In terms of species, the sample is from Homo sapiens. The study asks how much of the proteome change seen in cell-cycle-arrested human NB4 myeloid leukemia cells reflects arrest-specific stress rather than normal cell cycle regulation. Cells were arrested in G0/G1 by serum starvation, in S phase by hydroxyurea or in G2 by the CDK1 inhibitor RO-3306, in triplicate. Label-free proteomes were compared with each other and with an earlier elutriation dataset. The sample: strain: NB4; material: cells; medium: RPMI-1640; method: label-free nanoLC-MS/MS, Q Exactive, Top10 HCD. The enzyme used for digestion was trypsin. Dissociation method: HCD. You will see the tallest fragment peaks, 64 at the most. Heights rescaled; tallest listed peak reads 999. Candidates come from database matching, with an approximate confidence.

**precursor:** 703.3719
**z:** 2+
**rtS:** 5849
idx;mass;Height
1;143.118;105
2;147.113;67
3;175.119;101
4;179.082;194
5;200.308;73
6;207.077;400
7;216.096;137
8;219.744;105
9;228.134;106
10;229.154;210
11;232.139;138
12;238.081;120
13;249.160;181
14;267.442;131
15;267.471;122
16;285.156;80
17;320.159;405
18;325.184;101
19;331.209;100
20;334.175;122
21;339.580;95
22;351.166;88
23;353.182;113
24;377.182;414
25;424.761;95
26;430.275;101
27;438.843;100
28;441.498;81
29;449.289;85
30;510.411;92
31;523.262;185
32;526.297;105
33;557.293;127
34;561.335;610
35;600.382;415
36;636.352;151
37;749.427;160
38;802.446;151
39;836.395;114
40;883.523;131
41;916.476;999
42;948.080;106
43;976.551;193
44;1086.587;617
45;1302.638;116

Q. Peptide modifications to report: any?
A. Yes, it is modified: carbamylation on the N-terminus.

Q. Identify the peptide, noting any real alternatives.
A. [+43.0058]-YLGINSDGLVVGR
ID confidence: very likely, 90%

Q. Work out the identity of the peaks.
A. {"916.476": "y_9", "1086.587": "y_11", "600.382": "y_6", "377.182": "b_3", "320.159": "b_2", "207.077": "b_1", "179.082": "a_1", "802.446": "y_8", "232.139": "y_2", "228.134": "internal IN", "430.275": "y_4", "175.119": "y_1", "331.209": "y_3", "285.156": "internal GIN"}